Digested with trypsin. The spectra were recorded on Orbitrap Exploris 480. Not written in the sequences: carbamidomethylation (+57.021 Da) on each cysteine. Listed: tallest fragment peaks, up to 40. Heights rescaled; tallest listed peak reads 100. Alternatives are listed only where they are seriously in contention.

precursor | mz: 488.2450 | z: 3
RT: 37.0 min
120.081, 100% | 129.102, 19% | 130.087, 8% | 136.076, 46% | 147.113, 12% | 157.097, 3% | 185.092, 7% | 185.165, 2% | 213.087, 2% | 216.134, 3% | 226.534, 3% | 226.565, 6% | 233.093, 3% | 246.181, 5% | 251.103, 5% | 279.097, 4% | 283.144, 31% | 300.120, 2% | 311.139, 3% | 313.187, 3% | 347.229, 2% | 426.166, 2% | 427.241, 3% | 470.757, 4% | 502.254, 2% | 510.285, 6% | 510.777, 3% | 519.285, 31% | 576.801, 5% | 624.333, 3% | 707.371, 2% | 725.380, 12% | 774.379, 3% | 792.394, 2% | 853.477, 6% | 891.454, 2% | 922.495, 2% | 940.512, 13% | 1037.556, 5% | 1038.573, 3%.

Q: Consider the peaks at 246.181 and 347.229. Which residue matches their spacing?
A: Gap: 101.048 | Match: threonine (T) | Residue mass: 101.048

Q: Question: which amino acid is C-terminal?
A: The residue is lysine (K).

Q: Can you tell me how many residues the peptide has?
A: A total of 12 residues.

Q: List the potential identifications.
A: FYDPSKTNYTVK [0.99]

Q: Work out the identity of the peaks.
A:
120.081: Imm-F
136.076: Imm-Y
519.285: y9 2+
283.144: a2
129.102: y1-H2O
940.512: y8
147.113: y1
725.380: y6
130.087: y1-NH3
185.092: internal PS
510.285: y4
853.477: y7
246.181: y2
251.103: internal YD-CO
576.801: y10 2+
1037.556: y9
470.757: y8 2+
279.097: internal YD
216.134: internal SK
510.777: y9-NH3 2+
624.333: y5
313.187: internal PSK
311.139: b2
157.097: internal PS-CO
427.241: y7 2+
213.087: internal DP
347.229: y3
707.371: y6-H2O
426.166: b3
300.120: internal DPS
922.495: y8-H2O

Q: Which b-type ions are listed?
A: b2 and b3.

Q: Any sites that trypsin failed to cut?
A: The enzyme failed to cut after K6, giving a count of 1.

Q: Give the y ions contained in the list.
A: y1, y2, y3, y4, y5, y6, y7, y8, y9 and y10.

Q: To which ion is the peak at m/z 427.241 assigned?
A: Peak m/z 427.241 -> y7 2+: the last 7 residues (KTNYTVK), charge 2+.